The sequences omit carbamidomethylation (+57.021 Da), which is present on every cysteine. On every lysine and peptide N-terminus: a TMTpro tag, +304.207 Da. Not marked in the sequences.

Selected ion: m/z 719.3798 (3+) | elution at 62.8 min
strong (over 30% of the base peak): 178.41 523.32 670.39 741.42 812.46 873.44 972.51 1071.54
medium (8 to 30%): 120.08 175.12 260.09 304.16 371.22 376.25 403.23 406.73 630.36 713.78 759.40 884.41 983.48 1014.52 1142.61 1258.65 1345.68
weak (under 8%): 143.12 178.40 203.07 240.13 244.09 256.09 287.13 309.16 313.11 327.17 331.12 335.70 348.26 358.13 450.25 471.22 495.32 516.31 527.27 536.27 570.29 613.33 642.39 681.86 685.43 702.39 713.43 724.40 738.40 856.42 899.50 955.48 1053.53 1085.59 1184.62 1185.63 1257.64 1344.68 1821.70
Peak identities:
| m/z | ion |
|---|---|
| 120.08 | imm(F) |
| 175.12 | y1 |
| 203.07 | internal-SD |
| 244.09 | internal-NE |
| 260.09 | internal-SDG |
| 287.13 | y2-17 |
| 304.16 | y2 |
| 331.12 | internal-ASDG |
| 348.26 | a1 |
| 358.13 | internal-NEN |
| 376.25 | b1 |
| 403.23 | y3 |
| 471.22 | internal-NENL |
| 495.32 | a2 |
| 516.31 | y4 |
| 523.32 | b2 |
| 613.33 | y5-17 |
| 630.36 | y5 |
| 642.39 | a3 |
| 670.39 | b3 |
| 713.43 | a4 |
| 741.42 | b4 |
| 759.40 | y6 |
| 812.46 | b5 |
| 856.42 | y7-17 |
| 873.44 | y7 |
| 899.50 | b6 |
| 955.48 | y8-17 |
| 972.51 | y8 |
| 1014.52 | b7 |
| 1053.53 | b8-18 |
| 1071.54 | b8 |
| 1085.59 | y9 |
| 1142.61 | y10 |
| 1184.62 | b9 |
| 1185.63 | b9 M+1 |
| 1257.64 | y11 |
| 1258.65 | y11 M+1 |
| 1344.68 | y12 |
| 1345.68 | y12 M+1 |
Rank 1: AFFAASDGIVNENLVER (very strong)
Chemical formula: C90[13C]7H151N23[15N]2O30
Backbone bonds with an ion: 16 of 16
Neutral mass: 2155.118 Da

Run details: Species of origin: Homo sapiens. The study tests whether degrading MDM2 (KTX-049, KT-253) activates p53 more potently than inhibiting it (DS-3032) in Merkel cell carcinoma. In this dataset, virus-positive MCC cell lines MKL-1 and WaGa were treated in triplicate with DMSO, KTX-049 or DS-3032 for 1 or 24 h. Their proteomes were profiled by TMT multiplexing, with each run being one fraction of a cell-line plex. The protease used was trypsin. MS instrument: Orbitrap Fusion Lumos | fragmentation: HCD.